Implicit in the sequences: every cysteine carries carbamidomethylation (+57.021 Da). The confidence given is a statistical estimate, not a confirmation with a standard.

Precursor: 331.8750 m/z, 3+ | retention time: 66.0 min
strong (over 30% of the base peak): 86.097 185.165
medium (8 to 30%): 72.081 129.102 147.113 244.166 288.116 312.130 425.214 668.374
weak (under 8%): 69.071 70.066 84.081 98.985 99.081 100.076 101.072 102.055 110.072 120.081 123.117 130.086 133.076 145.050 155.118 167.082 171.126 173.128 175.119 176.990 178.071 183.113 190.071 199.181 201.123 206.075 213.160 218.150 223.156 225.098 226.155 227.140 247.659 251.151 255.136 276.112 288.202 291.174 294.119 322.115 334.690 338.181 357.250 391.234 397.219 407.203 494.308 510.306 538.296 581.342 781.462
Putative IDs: {"LVLSSHLPK": "firm, 99%"}
Modified residues: none; Molecular formula: C46H80N12O12; Mass error: +1.3 ppm; Share of listed intensity explained: 78%; Taxon: Caenorhabditis elegans; Measured neutral mass: 992.603 Da; Residues whose order the peaks leave open: L1-V2
Peaks accounted for:
86.097	L/I immonium
185.165	a2
72.081	V immonium
312.130	SSH internal
425.214	LSSH internal
244.166	y2
668.374	y6
147.113	y1
129.102	y1-H2O
84.081	K-NH3 immonium
338.181	SHL internal
110.072	H immonium
213.160	b2
130.086	y1-NH3
70.066	P immonium
173.128	LS-CO internal
357.250	y3
225.098	SH internal
251.151	HL internal
334.690	y6++
294.119	SSH-H2O internal
581.342	y5
201.123	LS internal
226.155	y2-H2O
391.234	y7++
247.659	y4++
494.308	y4
183.113	LS-H2O internal
227.140	y2-NH3
223.156	HL-CO internal
781.462	y7
291.174	y5++

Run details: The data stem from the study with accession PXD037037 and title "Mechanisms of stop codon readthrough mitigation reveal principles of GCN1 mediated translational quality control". Species in the dataset: Caenorhabditis elegans and Homo sapiens. Proteins were proteolysed with trypsin. MS2 spectra: HCD, acquired on Q Exactive HF.